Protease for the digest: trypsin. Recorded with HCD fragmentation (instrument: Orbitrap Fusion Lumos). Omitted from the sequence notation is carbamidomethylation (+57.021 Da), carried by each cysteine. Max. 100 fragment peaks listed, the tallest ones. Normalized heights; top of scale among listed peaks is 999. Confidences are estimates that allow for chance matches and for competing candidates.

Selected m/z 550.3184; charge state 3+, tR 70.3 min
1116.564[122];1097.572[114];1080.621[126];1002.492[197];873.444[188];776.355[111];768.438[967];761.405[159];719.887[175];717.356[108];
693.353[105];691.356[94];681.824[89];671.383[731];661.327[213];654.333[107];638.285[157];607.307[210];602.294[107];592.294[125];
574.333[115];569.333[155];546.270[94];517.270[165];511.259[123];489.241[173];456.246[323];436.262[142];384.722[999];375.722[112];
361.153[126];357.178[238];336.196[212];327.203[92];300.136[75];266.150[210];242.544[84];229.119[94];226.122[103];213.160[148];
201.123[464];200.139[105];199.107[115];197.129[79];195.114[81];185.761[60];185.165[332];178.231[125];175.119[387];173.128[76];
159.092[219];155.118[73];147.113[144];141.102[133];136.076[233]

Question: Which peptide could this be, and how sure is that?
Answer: DIQVIVNVPPTVQAR, probability 99%

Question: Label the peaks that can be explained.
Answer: 175.12 (y1); 185.17 (int VI-CO); 195.11 (int PP); 197.13 (int VP); 199.11 (int PT); 201.12 (a2); 213.16 (int VI); 229.12 (b2); 327.20 (int IVN); 336.20 (y6++); 357.18 (b3); 375.72 (y7-H2O++); 384.72 (y7++); 456.25 (b4); 569.33 (b5); 574.33 (y5); 671.38 (y6); 768.44 (y7); 1080.62 (y10)

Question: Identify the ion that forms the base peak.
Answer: m/z 384.722 corresponds to y7++, i.e. the last 7 residues (PPTVQAR), charge 2+.